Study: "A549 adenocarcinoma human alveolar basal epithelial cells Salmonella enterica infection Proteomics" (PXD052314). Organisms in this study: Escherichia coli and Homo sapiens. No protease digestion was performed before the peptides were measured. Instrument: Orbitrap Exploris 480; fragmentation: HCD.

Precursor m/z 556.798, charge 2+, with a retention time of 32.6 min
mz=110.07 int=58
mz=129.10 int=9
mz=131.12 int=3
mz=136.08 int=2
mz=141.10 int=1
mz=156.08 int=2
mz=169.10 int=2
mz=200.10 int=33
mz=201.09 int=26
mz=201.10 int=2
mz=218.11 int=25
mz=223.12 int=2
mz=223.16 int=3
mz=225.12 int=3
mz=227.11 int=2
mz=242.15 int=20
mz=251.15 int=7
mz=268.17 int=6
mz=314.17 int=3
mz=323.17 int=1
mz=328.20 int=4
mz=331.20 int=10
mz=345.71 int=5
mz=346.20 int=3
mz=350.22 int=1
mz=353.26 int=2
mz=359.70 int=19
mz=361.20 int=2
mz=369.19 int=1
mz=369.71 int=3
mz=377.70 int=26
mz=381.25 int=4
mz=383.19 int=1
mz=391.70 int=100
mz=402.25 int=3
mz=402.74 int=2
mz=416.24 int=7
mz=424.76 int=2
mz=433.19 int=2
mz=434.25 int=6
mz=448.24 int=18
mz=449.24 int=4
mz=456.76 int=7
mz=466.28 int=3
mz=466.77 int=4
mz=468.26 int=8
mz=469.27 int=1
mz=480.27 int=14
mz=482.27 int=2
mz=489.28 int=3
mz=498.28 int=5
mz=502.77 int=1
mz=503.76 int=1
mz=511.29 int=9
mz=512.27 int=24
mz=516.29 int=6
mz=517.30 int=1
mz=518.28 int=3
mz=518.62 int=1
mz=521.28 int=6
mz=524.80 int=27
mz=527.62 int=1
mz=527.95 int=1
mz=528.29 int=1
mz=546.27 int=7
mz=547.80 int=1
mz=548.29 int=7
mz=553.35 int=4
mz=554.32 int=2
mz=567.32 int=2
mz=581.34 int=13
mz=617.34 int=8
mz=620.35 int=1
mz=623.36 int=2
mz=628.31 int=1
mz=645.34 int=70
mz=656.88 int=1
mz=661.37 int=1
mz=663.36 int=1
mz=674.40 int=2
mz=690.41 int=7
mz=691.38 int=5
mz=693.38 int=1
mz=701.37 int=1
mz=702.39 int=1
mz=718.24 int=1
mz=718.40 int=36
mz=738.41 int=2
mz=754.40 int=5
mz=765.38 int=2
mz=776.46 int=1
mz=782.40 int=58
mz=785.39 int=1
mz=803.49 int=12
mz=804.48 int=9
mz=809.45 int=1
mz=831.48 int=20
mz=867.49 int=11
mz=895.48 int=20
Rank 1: M[+15.9949]REIVHIQA
ID confidence: low, 50%
Could also be: M[+15.9949]REIVHLQA (low, 50%)
Leucine and isoleucine cannot be told apart here.
Measured neutral mass: 1111.581 Da
Fragment annotation for the leading candidate:
218.11 y2+
331.20 y3+
468.26 y4+
809.45 y7+
433.19 b3+
546.27 b4+
645.34 b5+
323.17 b5++
782.40 b6+
391.70 b6++
895.48 b7+
448.24 b7++
512.27 b8++
200.10 y2-H2O+
201.09 y2-NH3+
314.17 y3-NH3+
482.27 b4-CH4SO+
581.34 b5-CH4SO+
628.31 b5-NH3+
718.40 b6-CH4SO+
765.38 b6-NH3+
383.19 b6-NH3++
831.48 b7-CH4SO+
503.76 b8-NH3++
518.28 a4+
617.34 a5+
754.40 a6+
867.49 a7+
524.80 parent-CH4SO++
547.80 parent-H2O++
548.29 parent-NH3++
223.16 HI-CO internal
242.15 IQ internal
251.15 HI internal
350.22 IVH internal
110.07 immonium H